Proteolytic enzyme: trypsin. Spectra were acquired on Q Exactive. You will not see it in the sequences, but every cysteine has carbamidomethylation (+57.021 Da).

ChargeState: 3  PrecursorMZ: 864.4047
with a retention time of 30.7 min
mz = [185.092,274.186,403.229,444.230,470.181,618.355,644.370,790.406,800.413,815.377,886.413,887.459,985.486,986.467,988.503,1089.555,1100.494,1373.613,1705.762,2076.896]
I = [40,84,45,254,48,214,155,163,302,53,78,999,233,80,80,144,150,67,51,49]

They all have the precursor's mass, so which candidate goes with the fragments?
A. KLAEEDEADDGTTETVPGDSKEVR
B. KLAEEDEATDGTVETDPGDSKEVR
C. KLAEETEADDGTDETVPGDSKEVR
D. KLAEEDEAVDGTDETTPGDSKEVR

Choose D, KLAEEDEAVDGTDETTPGDSKEVR. b and y ions matched: 9 for A, 9 for B, 6 for C and 14 for D.

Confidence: very high, 99%
Peaks accounted for:
- y2+, 274.19
- y3+, 403.23
- y8++, 444.23
- y5+, 618.36
- y7+, 790.41
- b7+, 815.38
- b8+, 886.41
- y8+, 887.46
- b9+, 985.49
- y9+, 988.50
- y10+, 1089.56
- b10+, 1100.49
- b13+, 1373.61
- y16+, 1705.76